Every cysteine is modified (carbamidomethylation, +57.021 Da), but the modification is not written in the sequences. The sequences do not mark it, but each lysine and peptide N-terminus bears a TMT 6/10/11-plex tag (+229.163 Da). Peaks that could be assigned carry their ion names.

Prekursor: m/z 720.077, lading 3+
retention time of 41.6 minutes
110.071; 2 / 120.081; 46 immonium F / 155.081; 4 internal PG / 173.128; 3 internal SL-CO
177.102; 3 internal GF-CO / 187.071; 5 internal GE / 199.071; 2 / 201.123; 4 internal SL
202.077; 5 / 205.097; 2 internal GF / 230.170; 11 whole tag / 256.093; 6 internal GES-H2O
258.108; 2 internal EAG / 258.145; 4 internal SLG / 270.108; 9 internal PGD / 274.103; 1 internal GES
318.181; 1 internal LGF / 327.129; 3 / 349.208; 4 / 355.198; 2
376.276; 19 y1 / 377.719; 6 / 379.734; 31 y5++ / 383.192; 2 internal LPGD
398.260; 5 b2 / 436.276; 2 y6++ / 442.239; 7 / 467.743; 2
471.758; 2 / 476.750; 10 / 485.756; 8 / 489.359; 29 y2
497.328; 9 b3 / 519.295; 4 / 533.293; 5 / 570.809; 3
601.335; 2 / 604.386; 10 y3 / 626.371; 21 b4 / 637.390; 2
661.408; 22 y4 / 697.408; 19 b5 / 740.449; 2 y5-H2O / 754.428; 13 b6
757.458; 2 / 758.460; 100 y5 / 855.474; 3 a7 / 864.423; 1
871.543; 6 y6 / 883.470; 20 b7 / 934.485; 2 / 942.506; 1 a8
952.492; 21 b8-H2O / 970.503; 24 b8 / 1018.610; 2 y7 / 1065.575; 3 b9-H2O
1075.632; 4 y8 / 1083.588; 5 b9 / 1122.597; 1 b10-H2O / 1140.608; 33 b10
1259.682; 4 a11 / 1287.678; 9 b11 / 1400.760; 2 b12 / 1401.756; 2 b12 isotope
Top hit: PAVEAGESLGFLPGDLK (prob. 99%)
Modifications: only the fixed ones; Backbone bonds with an ion: 15 of 16; Neutral mass: 2157.209 Da

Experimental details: The biological material was derived from Chryseobacterium sp. P567. Sample conditions: strain: WX1; material: cells; time: 24 h; medium: doxycycline degradation medium. Protein digestion was performed with trypsin. Precursors were fragmented using HCD; instrument: Orbitrap Exploris 480.